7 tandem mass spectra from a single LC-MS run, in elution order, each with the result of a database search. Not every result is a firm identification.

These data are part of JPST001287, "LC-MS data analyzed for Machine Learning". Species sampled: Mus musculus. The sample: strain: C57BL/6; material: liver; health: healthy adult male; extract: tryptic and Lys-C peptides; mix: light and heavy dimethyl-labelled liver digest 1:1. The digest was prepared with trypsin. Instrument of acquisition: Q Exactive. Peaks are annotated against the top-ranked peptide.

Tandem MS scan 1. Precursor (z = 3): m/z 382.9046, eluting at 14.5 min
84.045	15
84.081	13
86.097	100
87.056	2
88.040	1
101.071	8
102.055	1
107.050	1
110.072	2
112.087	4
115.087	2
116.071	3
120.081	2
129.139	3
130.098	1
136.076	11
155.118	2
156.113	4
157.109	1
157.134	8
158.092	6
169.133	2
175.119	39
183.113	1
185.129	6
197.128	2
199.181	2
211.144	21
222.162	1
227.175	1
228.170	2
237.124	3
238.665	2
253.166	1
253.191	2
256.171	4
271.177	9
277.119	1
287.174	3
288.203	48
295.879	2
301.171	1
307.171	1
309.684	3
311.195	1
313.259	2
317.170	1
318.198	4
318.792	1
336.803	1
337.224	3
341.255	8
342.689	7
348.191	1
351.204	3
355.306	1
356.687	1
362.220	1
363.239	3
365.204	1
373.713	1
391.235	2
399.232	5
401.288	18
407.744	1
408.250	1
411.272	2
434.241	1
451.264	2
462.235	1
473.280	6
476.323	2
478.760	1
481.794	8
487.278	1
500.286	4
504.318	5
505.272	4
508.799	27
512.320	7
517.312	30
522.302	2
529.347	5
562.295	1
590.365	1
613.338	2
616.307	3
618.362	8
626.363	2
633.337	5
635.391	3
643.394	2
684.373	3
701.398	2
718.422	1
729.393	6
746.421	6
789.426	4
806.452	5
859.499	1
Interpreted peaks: 175.119: y1 +R; 288.203: y2 +L; 401.288: y3 +I; 529.347: y4 +Q; 643.394: y5 +N; 806.452: y6 +Y; 481.794: y7(2+) +K(me2); 517.312: y8(2+) +A; 185.129: b2 +LA; 341.255: b3 +K(me2); 504.318: b4 +Y; 618.362: b5 +N; 309.684: b5(2+); 746.421: b6 +Q; 373.713: b6(2+); 859.499: b7 +I; 157.109: y1-H2O; 158.092: y1-NH3; 271.177: y2-NH3; 512.320: y4-NH3; 626.363: y5-NH3; 789.426: y6-NH3; 473.280: y7-NH3(2+); 508.799: y8-NH3(2+); 301.171: b5-NH3(2+); 729.393: b6-NH3; 365.204: b6-NH3(2+); 157.134: a2; 313.259: a3; 476.323: a4; 590.365: a5; 718.422: a6; 199.181: int(IL-CO); 227.175: int(IL); 228.170: int(AK(me2)); 391.235: int(AK(me2)Y); 434.241: int(K(me2)YN); 562.295: int(K(me2)YNQ); 84.045: imm Q-NH3; 86.097: imm L/I; 87.056: imm N; 101.071: imm Q; 112.087: imm R-NH3; 136.076: imm Y
Ranking:
1. LAK(me2)YNQILR	good, 90%
Backbone bonds with an ion: 8 of 8
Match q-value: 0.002
Observed mass: 1145.692 Da

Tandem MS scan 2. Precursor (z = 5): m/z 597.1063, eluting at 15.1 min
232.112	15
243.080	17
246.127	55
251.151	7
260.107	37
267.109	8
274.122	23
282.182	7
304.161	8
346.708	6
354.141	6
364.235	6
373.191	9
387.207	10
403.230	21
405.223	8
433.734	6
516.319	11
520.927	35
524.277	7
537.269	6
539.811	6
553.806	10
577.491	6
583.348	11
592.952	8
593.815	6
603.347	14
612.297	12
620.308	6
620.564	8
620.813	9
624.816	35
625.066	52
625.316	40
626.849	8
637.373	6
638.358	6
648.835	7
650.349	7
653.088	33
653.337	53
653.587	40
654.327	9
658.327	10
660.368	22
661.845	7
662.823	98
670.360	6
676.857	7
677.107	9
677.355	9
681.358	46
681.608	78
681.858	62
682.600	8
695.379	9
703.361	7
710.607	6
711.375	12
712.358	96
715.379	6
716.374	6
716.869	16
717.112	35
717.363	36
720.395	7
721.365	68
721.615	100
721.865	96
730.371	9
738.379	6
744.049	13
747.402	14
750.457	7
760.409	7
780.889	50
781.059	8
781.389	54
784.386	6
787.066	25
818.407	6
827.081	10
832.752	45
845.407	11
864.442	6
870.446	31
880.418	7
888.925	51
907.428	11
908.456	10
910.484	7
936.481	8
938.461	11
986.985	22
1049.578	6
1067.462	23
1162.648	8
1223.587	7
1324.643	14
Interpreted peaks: 304.161: y2 +ER; 403.230: y3 +V; 516.319: y4 +L; 603.347: y5 +S; 660.368: y6 +G; 747.402: y7 +S; 907.428: y8 +C(cam); 1067.462: y9 +C(cam); 1223.587: y10 +K(me2); 612.297: y10(2+); 1324.643: y11 +T; 662.823: y11(2+); 712.358: y12(2+) +V; 780.889: y13(2+) +H; 520.927: y13(3+); 845.407: y14(2+) +E; 888.925: y15(2+) +S; 592.952: y15(3+); 938.461: y16(2+) +V; 986.985: y17(2+) +P; 658.327: y17(3+); 744.049: y19(3+) +K(me2)T; 787.066: y20(3+) +E; 832.752: y21(3+) +H; 870.446: y22(3+) +L; 260.107: b2 +VC(cam); 373.191: b3 +L; 553.806: b9(2+); 711.375: b12(2+) +VSE; 730.371: y7-NH3; 880.418: y15-NH3(2+); 232.112: a2; 354.141: int(SEH); 364.235: int(LLH); 387.207: int(C(cam)LL); 781.389: y13(2+) M+1
Ranking:
1. VC(cam)LLHEK(me2)TPVSEHVTK(me2)C(cam)C(cam)SGSLVER	fair, 80%
Observed mass: 2980.495 Da

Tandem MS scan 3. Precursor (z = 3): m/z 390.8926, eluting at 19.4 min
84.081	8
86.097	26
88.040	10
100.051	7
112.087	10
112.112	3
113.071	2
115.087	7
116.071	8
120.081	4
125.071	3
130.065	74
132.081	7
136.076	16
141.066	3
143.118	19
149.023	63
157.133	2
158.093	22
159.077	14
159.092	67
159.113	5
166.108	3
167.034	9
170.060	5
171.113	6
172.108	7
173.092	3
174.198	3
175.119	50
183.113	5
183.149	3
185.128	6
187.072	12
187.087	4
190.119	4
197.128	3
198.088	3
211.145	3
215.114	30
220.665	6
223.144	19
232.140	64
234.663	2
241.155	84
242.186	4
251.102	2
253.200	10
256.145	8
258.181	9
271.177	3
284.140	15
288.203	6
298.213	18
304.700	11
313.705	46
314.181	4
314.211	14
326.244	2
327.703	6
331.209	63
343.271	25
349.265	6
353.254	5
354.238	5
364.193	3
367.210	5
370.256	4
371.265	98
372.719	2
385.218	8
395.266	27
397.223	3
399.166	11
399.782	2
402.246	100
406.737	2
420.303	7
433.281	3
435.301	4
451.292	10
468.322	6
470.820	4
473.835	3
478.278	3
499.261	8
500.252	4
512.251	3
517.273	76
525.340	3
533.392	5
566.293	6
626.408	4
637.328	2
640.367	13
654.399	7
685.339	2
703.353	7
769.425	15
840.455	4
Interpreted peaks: 175.119: y1 +R; 232.140: y2 +G; 331.209: y3 +V; 166.108: y3(2+); 402.246: y4 +A; 517.273: y5 +D; 703.353: y6 +W; 258.181: b2 +TK(me2); 371.265: b3 +L; 468.322: b4 +P; 234.663: b4(2+); 654.399: b5 +W; 327.703: b5(2+); 769.425: b6 +D; 385.218: b6(2+); 840.455: b7 +A; 158.093: y1-NH3; 215.114: y2-NH3; 314.181: y3-NH3; 499.261: y5-H2O; 685.339: y6-H2O; 241.155: b2-NH3; 353.254: b3-H2O; 354.238: b3-NH3; 451.292: b4-NH3; 343.271: a3; 626.408: a5; 143.118: int(AV-CO); 159.077: int(DA-CO); 171.113: int(AV); 183.149: int(LP-CO); 187.072: int(DA); 211.145: int(LP); 256.145: int(PW-CO); 284.140: int(PW); 397.223: int(LPW); 399.166: int(PWD); 512.251: int(LPWD); 86.097: imm L/I; 88.040: imm D; 112.087: imm R-NH3; 159.092: imm W
Ranking:
1. TK(me2)LPWDAVGR	good, 85%
Backbone bonds with an ion: 8 of 9
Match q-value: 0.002
Observed mass: 1169.656 Da

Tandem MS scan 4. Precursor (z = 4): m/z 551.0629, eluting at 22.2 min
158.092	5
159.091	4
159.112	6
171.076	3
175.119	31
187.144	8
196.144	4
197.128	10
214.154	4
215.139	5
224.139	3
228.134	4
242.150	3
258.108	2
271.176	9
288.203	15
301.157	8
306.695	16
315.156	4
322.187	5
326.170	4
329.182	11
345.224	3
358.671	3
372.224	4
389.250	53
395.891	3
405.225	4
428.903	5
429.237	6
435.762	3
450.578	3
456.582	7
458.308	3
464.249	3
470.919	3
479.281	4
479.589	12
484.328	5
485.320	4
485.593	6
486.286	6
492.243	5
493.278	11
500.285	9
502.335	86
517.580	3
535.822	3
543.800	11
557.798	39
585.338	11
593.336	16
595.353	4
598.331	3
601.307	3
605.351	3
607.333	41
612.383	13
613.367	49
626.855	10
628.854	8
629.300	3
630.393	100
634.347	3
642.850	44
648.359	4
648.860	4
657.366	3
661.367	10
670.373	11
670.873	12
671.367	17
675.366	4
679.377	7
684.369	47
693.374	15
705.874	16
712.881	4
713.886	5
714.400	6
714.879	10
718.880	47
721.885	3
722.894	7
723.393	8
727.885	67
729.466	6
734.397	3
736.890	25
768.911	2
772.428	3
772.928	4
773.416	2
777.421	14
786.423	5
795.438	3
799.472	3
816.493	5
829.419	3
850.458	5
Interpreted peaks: 175.119: y1 +R; 288.203: y2 +L; 389.250: y3 +T; 502.335: y4 +L; 630.393: y5 +Q; 729.466: y6 +V; 816.493: y7 +S; 329.182: b3 +DGK(me2); 492.243: b4 +Y; 629.300: b5 +H; 315.156: b5(2+); 358.671: b6(2+) +S; 829.419: b7 +I; 493.278: b8(2+) +K(me2); 557.798: b9(2+) +E; 607.333: b10(2+) +V; 405.225: b10(3+); 642.850: b11(2+) +A; 428.903: b11(3+); 693.374: b12(2+) +T; 736.890: b13(2+) +S; 786.423: b14(2+) +V; 850.458: b15(2+) +Q; 158.092: y1-NH3; 271.176: y2-NH3; 372.224: y3-NH3; 484.328: y4-H2O; 612.383: y5-H2O; 613.367: y5-NH3; 306.695: y5-H2O(2+); 799.472: y7-NH3; 598.331: b10-H2O(2+); 684.369: b12-H2O(2+); 727.885: b13-H2O(2+); 777.421: b14-H2O(2+); 464.249: a4; 601.307: a5; 187.144: int(LT-CO); 197.128: int(LT-H2O); 214.154: int(GK(me2)); 215.139: int(LT); 228.134: int(VQ); 242.150: int(QL); 429.237: b11(3+) M+1
Ranking:
1. DGK(me2)YHSIK(me2)EVATSVQLTLR	good, 85%
Backbone bonds with an ion: 16 of 18
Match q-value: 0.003
Observed mass: 2200.222 Da

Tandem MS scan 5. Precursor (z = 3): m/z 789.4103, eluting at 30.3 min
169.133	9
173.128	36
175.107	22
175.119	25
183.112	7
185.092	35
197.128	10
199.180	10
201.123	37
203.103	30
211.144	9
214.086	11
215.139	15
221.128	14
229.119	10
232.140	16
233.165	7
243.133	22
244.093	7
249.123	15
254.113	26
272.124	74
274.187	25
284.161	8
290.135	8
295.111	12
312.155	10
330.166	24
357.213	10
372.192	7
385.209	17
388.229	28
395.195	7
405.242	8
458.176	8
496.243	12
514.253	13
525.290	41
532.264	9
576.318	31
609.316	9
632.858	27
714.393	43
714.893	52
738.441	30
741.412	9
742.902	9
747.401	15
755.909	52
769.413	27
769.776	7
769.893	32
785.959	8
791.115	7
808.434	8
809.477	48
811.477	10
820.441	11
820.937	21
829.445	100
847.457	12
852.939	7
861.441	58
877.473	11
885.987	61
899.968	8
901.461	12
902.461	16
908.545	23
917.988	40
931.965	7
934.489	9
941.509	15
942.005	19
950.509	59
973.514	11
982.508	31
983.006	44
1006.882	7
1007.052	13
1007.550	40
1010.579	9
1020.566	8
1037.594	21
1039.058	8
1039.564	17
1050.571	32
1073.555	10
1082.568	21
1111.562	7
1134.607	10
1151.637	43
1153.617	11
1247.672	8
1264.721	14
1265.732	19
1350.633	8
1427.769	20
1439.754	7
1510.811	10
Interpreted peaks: 175.119: y1 +R; 232.140: y2 +G; 388.229: y4 +GV; 525.290: y5 +H; 738.441: y7 +GK(me2); 809.477: y8 +A; 405.242: y8(2+); 908.545: y9 +V; 1037.594: y10 +E; 1151.637: y11 +N; 576.318: y11(2+); 1264.721: y12 +L; 632.858: y12(2+); 1427.769: y13 +Y; 714.393: y13(2+); 861.441: y15(2+) +FM(ox); 917.988: y16(2+) +L; 982.508: y17(2+) +E; 1039.058: y18(2+) +L; 1082.568: y19(2+) +S; 203.103: b2 +TT; 290.135: b3 +S; 532.264: b5 +LE; 1020.566: y10-NH3; 1134.607: y11-NH3; 1247.672: y12-NH3; 1510.811: y14-CH4SO; 829.445: y15-CH4SO(2+); 852.939: y15-NH3(2+); 885.987: y16-CH4SO(2+); 950.509: y17-CH4SO(2+); 973.514: y17-H2O(2+); 1007.052: y18-CH4SO(2+); 1050.571: y19-CH4SO(2+); 1073.555: y19-H2O(2+); 185.092: b2-H2O; 272.124: b3-H2O; 385.209: b4-H2O; 514.253: b5-H2O; 175.107: a2; 173.128: int(SL-CO); 183.112: int(SL-H2O); 201.123: int(SL); 215.139: int(LE-CO); 229.119: int(EV); 243.133: int(LE); 244.093: int(NE); 295.111: int(FM(ox)); 312.155: int(SLE-H2O); 330.166: int(SLE); 458.176: int(FM(ox)Y); 714.893: y13(2+) M+1; 983.006: y17(2+) M+1; 1039.564: y18(2+) M+1; 1265.732: y12 M+1
Ranking:
1. TTSLELFM(ox)YLNEVAGK(me2)HGVGR	good, 90%
Backbone bonds with an ion: 16 of 20
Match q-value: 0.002
Observed mass: 2365.209 Da

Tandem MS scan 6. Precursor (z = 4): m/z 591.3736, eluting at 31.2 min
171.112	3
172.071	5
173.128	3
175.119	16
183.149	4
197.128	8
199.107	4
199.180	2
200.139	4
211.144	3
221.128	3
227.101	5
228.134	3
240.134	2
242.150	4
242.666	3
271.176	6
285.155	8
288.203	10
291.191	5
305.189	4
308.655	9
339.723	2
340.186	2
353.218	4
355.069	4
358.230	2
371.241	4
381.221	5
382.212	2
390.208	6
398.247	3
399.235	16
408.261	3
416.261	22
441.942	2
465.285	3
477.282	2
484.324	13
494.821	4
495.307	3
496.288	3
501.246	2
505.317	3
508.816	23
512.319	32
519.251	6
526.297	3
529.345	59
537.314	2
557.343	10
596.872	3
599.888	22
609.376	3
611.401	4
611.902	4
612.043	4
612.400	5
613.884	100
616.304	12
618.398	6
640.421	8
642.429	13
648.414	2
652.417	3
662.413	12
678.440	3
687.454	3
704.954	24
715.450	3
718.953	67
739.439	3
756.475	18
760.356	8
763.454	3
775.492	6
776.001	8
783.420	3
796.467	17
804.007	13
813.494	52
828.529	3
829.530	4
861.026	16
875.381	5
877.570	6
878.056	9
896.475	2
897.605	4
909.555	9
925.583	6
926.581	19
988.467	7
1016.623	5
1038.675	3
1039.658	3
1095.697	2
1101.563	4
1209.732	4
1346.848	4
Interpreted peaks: 175.119: y1 +R; 288.203: y2 +L; 416.261: y3 +Q; 529.345: y4 +L; 642.429: y5 +L; 756.475: y6 +N; 813.494: y7 +G; 926.581: y8 +L; 1039.658: y9 +I; 1346.848: y12 +PLP; 271.176: b3 +GK(me2)G; 399.235: b4 +Q; 512.319: b5 +L; 609.376: b6 +P; 305.189: b6(2+); 1016.623: b10; 508.816: b10(2+); 557.343: b11(2+) +P; 613.884: b12(2+) +L; 662.413: b13(2+) +P; 441.942: b13(3+); 718.953: b14(2+) +I; 775.492: b15(2+) +L; 804.007: b16(2+) +G; 861.026: b17(2+) +N; 612.043: b18(3+) +L; 739.439: y6-NH3; 796.467: y7-NH3; 909.555: y8-NH3; 197.128: b2-NH3; 381.221: b4-H2O; 382.212: b4-NH3; 1209.732: b12-NH3; 371.241: a4; 484.324: a5; 171.112: int(LG); 172.071: int(GN); 183.149: int(LP-CO); 200.139: int(NL-CO); 211.144: int(LP); 228.134: int(NL); 242.150: int(QL); 285.155: int(LGN); 408.261: int(PGPK(me2)); 505.317: int(PPGPK(me2)); 618.398: int(PGPK(me2)PL); 776.001: b15(2+) M+1
Ranking:
1. GK(me2)GQLPPGPK(me2)PLPILGNLLQLR	good, 85%
Backbone bonds with an ion: 16 of 21
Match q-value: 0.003
Observed mass: 2361.465 Da

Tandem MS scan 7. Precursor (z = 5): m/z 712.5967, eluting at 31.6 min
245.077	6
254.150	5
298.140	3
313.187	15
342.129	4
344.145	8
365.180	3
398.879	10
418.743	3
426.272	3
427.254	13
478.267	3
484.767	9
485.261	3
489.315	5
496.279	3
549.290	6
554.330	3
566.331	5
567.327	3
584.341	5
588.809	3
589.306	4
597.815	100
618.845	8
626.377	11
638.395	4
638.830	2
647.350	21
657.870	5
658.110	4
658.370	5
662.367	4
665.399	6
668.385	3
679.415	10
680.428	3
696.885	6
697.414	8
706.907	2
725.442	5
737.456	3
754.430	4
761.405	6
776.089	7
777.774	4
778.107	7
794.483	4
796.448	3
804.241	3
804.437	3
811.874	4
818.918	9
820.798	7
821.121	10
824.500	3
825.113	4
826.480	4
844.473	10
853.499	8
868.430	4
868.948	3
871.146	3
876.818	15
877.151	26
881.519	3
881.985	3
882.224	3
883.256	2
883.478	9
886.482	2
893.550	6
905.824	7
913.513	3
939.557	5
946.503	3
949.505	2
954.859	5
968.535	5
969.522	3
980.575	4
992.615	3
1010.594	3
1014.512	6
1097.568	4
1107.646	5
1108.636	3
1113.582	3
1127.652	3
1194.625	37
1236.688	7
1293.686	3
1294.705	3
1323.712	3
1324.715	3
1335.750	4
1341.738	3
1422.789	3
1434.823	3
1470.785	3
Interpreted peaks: 489.315: y4; 626.377: y5 +H; 725.442: y6 +V; 853.499: y7 +Q; 427.254: y7(2+); 968.535: y8 +D; 484.767: y8(2+); 1097.568: y9 +E; 549.290: y9(2+); 1194.625: y10 +P; 597.815: y10(2+); 398.879: y10(3+); 1293.686: y11 +V; 647.350: y11(2+); 696.885: y12(2+) +V; 761.405: y13(2+) +E; 818.918: y14(2+) +D; 946.503: y17(2+) +GVV; 777.774: y21(3+); 844.473: y23(3+) +AE; 876.818: y24(3+) +P; 905.824: y25(3+) +S; 954.859: y26(3+) +F; 313.187: b3 +ALQ; 426.272: b4 +L; 584.341: b6 +GT; 418.743: y7-NH3(2+); 588.809: y10-H2O(2+); 589.306: y10-NH3(2+); 638.830: y11-NH3(2+); 566.331: b6-H2O; 679.415: b7-H2O; 826.480: b8-H2O; 913.513: b9-H2O; 245.077: int(DE); 298.140: int(PAE); 342.129: int(PED); 344.145: int(VDE); 778.107: y21(3+) M+1; 877.151: y24(3+) M+1
Ranking:
1. ALQLGTLFSPAEALK(me2)VGVVDEVVPEDQVHSK(me2)AR	fair, 75%
Observed mass: 3557.947 Da